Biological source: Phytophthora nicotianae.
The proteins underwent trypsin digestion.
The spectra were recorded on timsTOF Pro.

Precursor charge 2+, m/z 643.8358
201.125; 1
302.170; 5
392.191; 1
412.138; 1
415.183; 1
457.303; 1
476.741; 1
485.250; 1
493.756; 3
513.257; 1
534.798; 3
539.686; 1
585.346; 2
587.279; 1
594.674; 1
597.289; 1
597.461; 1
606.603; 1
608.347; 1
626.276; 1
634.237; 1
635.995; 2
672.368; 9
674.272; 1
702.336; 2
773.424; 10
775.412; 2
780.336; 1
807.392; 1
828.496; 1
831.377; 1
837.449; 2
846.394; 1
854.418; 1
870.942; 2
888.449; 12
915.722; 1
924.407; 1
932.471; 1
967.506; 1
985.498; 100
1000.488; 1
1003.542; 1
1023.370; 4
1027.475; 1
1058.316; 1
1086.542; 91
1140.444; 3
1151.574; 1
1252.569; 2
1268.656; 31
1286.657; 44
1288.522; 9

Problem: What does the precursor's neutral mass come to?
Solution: 1285.657 Da = 2 × (m/z − 1.00728).

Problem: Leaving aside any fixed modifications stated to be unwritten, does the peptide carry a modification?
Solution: No, there is none to report.

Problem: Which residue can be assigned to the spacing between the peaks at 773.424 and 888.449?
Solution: The residue matching the gap of 115.025 is aspartate (D), residue mass 115.027.

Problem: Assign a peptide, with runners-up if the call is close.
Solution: TVTPDTSEPIAR
Conf.: 0.99

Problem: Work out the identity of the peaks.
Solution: y(5) (585.35) | y(6) (672.37) | y(7) (773.42) | y(8) (888.45) | y(9) (985.50) | y(10) (1086.54) | b(2) (201.13) | b(3) (302.17) | b(7) (702.34) | b(8) (831.38) | y(9)-H2O (967.51) | b(6)-H2O (597.29) | TPDT internal (415.18)

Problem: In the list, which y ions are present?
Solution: y5, y6, y7, y8, y9 and y10.

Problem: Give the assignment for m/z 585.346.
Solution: m/z 585.346 is identified as y(5), representing the last 5 residues (EPIAR), charge 1+.

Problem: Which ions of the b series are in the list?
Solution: b2, b3, b7 and b8.